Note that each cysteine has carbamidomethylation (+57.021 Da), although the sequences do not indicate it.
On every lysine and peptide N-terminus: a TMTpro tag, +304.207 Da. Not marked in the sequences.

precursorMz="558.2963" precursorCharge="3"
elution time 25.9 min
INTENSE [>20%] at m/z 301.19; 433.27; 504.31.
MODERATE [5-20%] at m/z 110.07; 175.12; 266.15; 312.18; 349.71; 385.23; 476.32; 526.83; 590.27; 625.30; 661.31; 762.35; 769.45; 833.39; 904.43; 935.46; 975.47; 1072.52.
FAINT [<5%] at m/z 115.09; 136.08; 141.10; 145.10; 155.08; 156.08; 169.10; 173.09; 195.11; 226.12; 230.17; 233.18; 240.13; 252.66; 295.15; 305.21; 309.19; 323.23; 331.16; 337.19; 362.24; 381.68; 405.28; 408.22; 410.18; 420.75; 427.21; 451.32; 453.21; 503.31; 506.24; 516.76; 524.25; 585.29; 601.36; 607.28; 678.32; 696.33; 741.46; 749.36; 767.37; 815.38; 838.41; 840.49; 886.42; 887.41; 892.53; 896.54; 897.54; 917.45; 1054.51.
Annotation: 110.07 imm(H), 136.08 imm(Y), 141.10 int. AP-CO, 145.10 int. AT-CO, 155.08 int. AT-H2O, 156.08 y1, 169.10 int. AP, 173.09 int. AT, 195.11 int. PP, 240.13 int. AAP, 266.15 int. APP, 295.15 y2-NH3, 305.21 intact tag, 312.18 y2, 331.16 y5++, 337.19 int. AAPP, 362.24 b1, 381.68 y6++, 405.28 a2, 408.22 int. PPAAA, 410.18 y3-NH3, 427.21 y3, 433.27 b2, 476.32 a3, 504.31 b3, 506.24 int. AYDR, 585.29 y11++, 590.27 y4, 601.36 b4, 661.31 y5, 741.46 a6, 762.35 y6, 769.45 b6, 815.38 y7-H2O, 833.39 y7, 840.49 b7, 886.42 y8-H2O, 887.41 y8-NH3, 904.43 y8, 975.47 y9, 1054.51 y10-H2O, 1072.52 y10
Plausible peptides:
  GAAPPAAATAYDRH - high
Precursor mass error: +1.0 ppm
Measured neutral mass: 1671.867 Da

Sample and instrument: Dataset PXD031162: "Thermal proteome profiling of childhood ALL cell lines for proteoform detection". Source organism: Homo sapiens. The digesting enzyme was trypsin. Data were collected with HCD fragmentation on Q Exactive HF.